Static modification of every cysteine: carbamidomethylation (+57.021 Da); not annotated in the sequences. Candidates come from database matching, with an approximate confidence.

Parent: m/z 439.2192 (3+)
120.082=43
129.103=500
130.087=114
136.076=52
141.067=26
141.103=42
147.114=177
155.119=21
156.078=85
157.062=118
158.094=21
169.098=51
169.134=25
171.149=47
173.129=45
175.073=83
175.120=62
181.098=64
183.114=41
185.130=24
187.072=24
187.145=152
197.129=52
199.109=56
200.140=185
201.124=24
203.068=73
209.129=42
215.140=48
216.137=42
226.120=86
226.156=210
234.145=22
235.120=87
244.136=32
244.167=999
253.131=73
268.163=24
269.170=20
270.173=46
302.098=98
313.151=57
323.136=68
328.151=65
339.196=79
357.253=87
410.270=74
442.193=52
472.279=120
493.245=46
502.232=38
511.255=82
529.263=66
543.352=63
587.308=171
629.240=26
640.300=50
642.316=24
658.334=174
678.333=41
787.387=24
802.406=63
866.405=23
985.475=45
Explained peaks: 147.11 [y(1) +K]; 244.17 [y(2) +P]; 357.25 [y(3) +I]; 472.28 [y(4) +D]; 587.31 [y(5) +D]; 658.33 [y(6) +A]; 787.39 [y(7) +E]; 985.48 [y(9) +PT]; 493.25 [y(9)++]; 203.07 [b(2) +SD]; 529.26 [b(5) +KPT]; 129.10 [y(1)-H2O]; 130.09 [y(1)-NH3]; 226.16 [y(2)-H2O]; 313.15 [b(3)-H2O]; 511.26 [b(5)-H2O]; 640.30 [b(6)-H2O]; 175.07 [a(2)]; 181.10 [int(PT-H2O)]; 187.07 [int(AD)]; 199.11 [int(PT)]; 302.10 [int(ADD)]; 328.15 [int(PTE)]; 629.24 [int(PTEADD)]
Proposed sequence: SDKPTEADDIPK 0.99
Formula: C55H90N14O23; Precursor error: +4.1 ppm; Cleavages seen: 9 of 11; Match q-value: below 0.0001; Measured neutral mass: 1314.636 Da; Residues whose order the peaks leave open: S1-D2, P4-T5

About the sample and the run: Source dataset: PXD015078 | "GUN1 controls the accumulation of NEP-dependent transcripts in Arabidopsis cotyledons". The sample is from Arabidopsis thaliana. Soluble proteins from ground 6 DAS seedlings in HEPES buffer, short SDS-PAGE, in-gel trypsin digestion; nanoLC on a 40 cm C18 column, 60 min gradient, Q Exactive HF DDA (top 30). Digestion enzyme: trypsin.